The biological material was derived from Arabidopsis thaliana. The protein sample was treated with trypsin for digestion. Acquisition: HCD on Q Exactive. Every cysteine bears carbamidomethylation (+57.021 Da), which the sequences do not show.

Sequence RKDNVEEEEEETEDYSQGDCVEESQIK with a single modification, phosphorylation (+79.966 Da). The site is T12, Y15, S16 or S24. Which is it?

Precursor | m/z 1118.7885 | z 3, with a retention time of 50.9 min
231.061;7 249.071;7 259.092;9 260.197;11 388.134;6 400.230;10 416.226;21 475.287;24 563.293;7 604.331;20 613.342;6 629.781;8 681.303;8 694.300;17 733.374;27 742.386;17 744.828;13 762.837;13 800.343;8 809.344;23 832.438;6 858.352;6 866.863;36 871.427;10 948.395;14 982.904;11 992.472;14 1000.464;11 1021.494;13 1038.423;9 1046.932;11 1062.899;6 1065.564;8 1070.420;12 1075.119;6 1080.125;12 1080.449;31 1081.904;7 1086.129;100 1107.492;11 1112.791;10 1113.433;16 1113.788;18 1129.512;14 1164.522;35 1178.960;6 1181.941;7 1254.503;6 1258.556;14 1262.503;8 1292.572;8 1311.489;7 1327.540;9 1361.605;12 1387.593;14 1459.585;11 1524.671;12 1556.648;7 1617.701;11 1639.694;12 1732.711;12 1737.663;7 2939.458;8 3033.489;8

Evidence: b15²⁺ at 948.395 and y12 at 1459.585. Fits S16. Does not fit Y15. S16 fits b13²⁺ at 809.344, b14²⁺ at 866.863 and b15²⁺ at 948.395; the alternative, T12, fails to. With the modification on S16 there is a fit to y4 at 475.287, y6 at 733.374 and y10 at 1164.522; with it on S24 there is not. Localized to S16: RKDNVEEEEEETEDYS[Phospho]QGDCVEESQIK.

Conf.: secure
Ions assigned:
parent-H3PO4³⁺ 1086.129
b14²⁺ 866.863
y10 1164.522
y6 733.374
y4 475.287
b13²⁺ 809.344
y5 604.331
b11²⁺ 694.300
b6 742.386
y18²⁺ 1113.433
b11 1387.593
b9 1129.512
b15²⁺ 948.395
y8 992.472
b10 1258.556
y13-H3PO4²⁺ 762.837
b12²⁺ 744.828
b14 1732.711
y14-H3PO4 1639.694
y12-H3PO4 1361.605
y13-H3PO4 1524.671
y2 260.197
b13 1617.701
y9 1107.492
b17-H3PO4²⁺ 1046.932
b16-H3PO4²⁺ 982.904
b8 1000.464
y12 1459.585
parent-H2O³⁺ 1112.791
b3 400.230
b7 871.427
internal EE 259.092
y11 1292.572
b10²⁺ 629.781
y12-H3PO4²⁺ 681.303
b13-H2O²⁺ 800.343
b21-H3PO4²⁺ 1262.503
y14 1737.663
b19²⁺ 1181.941
b21²⁺ 1311.489
b14-NH3²⁺ 858.352
b5 613.342
internal EEE 388.134
y7 832.438